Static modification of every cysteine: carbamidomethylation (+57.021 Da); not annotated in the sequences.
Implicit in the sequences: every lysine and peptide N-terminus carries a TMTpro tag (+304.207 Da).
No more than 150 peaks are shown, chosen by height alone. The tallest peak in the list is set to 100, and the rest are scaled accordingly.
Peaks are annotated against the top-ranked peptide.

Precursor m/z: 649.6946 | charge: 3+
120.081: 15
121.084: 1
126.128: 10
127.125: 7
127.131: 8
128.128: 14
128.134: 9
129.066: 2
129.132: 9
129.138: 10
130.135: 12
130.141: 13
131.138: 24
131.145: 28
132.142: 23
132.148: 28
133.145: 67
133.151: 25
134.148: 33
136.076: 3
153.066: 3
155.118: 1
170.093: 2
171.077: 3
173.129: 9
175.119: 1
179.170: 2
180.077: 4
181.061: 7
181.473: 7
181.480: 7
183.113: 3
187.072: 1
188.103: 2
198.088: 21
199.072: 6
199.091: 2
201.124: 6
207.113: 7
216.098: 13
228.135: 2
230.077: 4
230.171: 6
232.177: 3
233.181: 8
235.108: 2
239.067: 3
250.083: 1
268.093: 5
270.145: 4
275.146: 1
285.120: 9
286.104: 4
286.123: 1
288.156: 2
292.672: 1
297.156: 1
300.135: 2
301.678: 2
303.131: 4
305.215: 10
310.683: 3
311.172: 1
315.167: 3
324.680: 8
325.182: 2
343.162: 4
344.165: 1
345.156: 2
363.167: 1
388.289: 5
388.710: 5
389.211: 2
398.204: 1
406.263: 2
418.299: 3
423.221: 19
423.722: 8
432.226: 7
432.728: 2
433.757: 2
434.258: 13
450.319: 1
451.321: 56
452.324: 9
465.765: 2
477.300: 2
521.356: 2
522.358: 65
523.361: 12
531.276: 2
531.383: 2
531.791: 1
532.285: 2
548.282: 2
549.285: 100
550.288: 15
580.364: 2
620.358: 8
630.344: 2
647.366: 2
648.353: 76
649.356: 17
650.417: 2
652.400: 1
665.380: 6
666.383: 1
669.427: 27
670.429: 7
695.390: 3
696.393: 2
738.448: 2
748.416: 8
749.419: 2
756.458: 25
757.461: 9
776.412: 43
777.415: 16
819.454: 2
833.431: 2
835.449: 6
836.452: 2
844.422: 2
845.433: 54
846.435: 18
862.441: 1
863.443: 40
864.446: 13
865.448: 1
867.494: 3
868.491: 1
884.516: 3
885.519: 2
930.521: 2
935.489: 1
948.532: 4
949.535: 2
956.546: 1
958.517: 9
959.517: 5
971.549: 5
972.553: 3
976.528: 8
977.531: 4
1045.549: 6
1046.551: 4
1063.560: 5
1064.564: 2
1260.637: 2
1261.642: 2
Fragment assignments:
imm. F 120.081
imm. F isotope 121.084
reporter 126.128
reporter 127.125
reporter 127.131
reporter 128.128
reporter 128.134
reporter 129.132
reporter 129.138
reporter 130.135
reporter 130.141
reporter 131.138
reporter 131.145
reporter 132.142
reporter 132.148
reporter 133.145
reporter 133.151
reporter 134.148
internal-SL-CO 173.129
internal-SL-H2O 183.113
internal-QS-CO 188.103
internal-QS-H2O 198.088
internal-QS-H2O isotope 199.091
internal-SL 201.124
internal-SF-CO 207.113
internal-QS 216.098
internal-VQ 228.135
internal-SF 235.108
internal-SLS-H2O 270.145
internal-SQS-H2O 285.120
internal-SQS-H2O isotope 286.123
internal-SLS 288.156
internal-VQS-H2O 297.156
internal-SQS 303.131
cleaved tag 305.215
internal-VQS 315.167
internal-DVQ 343.162
internal-DVQ isotope 344.165
internal-QSF-H2O 345.156
internal-QSF 363.167
a1+ 406.263
y5-H2O++ 433.757
b1+ 434.258
y1+ 451.321
y1+ isotope 452.324
y2+ 522.358
y2+ isotope 523.361
b2-H2O+ 531.276
b2+ 549.285
b2+ isotope 550.288
a3+ 620.358
b3-H2O+ 630.344
y3-NH3+ 652.400
y3+ 669.427
y3+ isotope 670.429
y4-H2O+ 738.448
a4+ 748.416
a4+ isotope 749.419
y4+ 756.458
y4+ isotope 757.461
b4+ 776.412
b4+ isotope 777.415
a5+ 835.449
a5+ isotope 836.452
b5-H2O+ 845.433
b5-H2O+ isotope 846.435
b5+ 863.443
b5+ isotope 864.446
b5+ 2nd isotope 865.448
y5-NH3+ 867.494
y5-NH3+ isotope 868.491
y5+ 884.516
y5+ isotope 885.519
a6+ 948.532
a6+ isotope 949.535
b6-H2O+ 958.517
b6-H2O+ isotope 959.517
y6+ 971.549
y6+ isotope 972.553
b6+ 976.528
b6+ isotope 977.531
b7-H2O+ 1045.549
b7-H2O+ isotope 1046.551
b7+ 1063.560
b7+ isotope 1064.564
b9-H2O+ 1260.637
b9-H2O+ isotope 1261.642
Interpretation: EDVQSLSQSFAK (prob. 0.99)
Theoretical neutral mass: 1946.0606 Da
Source protein: Cholesterol transporter ABCA5 (Abca5, Q8K448)
Position in protein: 1574-1585
Observed mass: 1946.062 Da
Stretches of unproven order: V3-Q4

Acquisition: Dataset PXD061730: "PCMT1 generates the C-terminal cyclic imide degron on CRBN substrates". Species listed for the study: Homo sapiens and Mus musculus. Recorded for this sample: run type: fraction series; material: hippocampus; tmt channels: wild type and Crbn knockout mice (4 each); fraction: 7. Digested with trypsin. Recorded with HCD fragmentation (instrument: Orbitrap Eclipse).